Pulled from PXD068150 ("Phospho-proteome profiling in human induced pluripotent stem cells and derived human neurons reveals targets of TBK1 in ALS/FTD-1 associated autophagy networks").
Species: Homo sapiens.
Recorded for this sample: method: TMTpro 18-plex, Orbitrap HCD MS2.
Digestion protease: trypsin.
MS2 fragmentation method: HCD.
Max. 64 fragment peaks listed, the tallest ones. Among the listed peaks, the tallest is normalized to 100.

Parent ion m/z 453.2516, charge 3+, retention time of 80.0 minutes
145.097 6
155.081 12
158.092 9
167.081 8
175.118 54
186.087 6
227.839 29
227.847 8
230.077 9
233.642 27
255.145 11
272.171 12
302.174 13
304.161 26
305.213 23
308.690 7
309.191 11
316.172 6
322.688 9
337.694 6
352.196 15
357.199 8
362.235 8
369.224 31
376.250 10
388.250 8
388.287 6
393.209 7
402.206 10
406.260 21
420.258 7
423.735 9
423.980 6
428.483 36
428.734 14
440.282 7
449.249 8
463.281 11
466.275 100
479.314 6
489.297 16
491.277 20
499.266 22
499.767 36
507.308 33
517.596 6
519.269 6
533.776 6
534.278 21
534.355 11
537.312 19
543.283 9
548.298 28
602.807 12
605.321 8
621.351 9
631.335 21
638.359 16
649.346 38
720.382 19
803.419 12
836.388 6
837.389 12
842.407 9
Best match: [TMTpro]-ADGTATAPPPR (prob. 0.99)
Mods: a TMTpro tag on the N-terminus
Theoretical neutral mass: 1356.7322 Da
Bond coverage: 10 of 10
Neutral mass: 1356.733 Da
Residues whose order the peaks leave open: none
Peak assignments: y1-NH3 (158.092), y1 (175.118), y4(2+) (233.642), y2-NH3 (255.145), y2 (272.171), whole tag (305.213), y3-NH3 (352.196), y3 (369.224), b1 (376.250), y4-NH3 (449.249), a2 (463.281), y4 (466.275), b2 (491.277), y5 (537.312), b3 (548.298), a4 (621.351), b4-H2O (631.335), y6 (638.359), b4 (649.346), b5 (720.382), b6-H2O (803.419)